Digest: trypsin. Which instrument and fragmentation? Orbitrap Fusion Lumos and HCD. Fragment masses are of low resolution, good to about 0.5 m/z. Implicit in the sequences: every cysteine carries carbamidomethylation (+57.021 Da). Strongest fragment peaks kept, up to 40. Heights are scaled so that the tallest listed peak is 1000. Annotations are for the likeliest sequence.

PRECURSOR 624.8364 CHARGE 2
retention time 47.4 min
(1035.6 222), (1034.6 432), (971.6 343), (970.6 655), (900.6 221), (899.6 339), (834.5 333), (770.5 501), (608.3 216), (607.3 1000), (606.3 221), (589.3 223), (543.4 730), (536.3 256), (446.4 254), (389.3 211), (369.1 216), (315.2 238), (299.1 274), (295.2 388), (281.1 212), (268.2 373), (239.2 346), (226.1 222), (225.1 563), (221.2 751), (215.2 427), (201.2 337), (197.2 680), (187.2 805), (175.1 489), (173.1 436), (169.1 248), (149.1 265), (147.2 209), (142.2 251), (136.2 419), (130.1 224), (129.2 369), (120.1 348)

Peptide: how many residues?
Residue count: 11.

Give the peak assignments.
| m/z | ion |
|---|---|
| 175.1 | y1+ +R |
| 389.3 | y3+ +LT |
| 536.3 | y4+ +M[Oxidation] |
| 607.3 | y5+ +A |
| 834.5 | y7+ +NI |
| 1034.6 | y9+ +AE |
| 215.2 | b2+ +LT |
| 589.3 | y5-H2O+ |
| 197.2 | b2-H2O+ |
| 268.2 | b3-H2O+ |
| 187.2 | a2+ |
| 608.3 | y5+ isotope |
| 1035.6 | y9+ isotope |

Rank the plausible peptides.
LTAENIAM[Oxidation]LTR (99%)

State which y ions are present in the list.
y1, y3, y4, y5, y7 and y9.

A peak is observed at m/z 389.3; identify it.
The identity of the m/z 389.3 peak is y3+: the last 3 residues (LTR), charge 1+.

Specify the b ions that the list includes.
b2.

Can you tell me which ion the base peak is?
That peak, m/z 607.3, is y5+: the last 5 residues (AMLTR), charge 1+.